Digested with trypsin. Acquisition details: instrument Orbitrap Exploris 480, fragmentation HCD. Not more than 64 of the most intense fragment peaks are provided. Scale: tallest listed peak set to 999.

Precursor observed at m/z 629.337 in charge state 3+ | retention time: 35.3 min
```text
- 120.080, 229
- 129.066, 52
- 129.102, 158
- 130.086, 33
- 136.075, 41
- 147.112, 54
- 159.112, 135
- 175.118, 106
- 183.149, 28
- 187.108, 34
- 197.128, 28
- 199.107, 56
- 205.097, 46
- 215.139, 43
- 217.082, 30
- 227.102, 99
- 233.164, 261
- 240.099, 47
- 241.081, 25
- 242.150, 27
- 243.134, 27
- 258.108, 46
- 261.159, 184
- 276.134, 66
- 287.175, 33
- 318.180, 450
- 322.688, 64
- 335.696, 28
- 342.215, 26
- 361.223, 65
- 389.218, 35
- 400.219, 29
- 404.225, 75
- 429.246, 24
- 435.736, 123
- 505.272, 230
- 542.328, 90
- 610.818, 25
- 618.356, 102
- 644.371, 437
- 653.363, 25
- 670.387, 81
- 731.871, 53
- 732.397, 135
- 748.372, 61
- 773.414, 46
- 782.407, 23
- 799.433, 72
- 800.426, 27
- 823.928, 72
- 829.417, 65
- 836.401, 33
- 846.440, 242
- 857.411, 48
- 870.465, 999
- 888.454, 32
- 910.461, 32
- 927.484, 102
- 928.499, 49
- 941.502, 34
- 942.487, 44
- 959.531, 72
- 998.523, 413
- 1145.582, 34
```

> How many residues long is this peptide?
16 amino acid residues.

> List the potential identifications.
KVNSLQEQINNLTTQR (prob. 0.99)

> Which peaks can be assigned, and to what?
175.118 -> y1, 404.225 -> y3, 505.272 -> y4, 618.356 -> y5, 732.397 -> y6, 846.440 -> y7, 959.531 -> y8, 342.215 -> b3, 429.246 -> b4, 542.328 -> b5, 670.387 -> b6, 335.696 -> b6²⁺, 799.433 -> b7, 400.219 -> b7²⁺, 927.484 -> b8, 829.417 -> y7-NH3, 942.487 -> y8-NH3, 870.465 -> y15-H2O²⁺, 653.363 -> b6-NH3, 782.407 -> b7-NH3, 910.461 -> b8-NH3, 197.128 -> int(LT-H2O), 215.139 -> int(LT), 240.099 -> int(QE-H2O), 242.150 -> int(LQ), 258.108 -> int(QE)
Likely interfering peptide: LFGAPEPSTIAR/2 at m/z 629.84, with 261.159 -> b2, 318.180 -> b3, 389.218 -> b4, 644.371 -> y6, 773.414 -> y7, 941.502 -> y9, 998.523 -> y10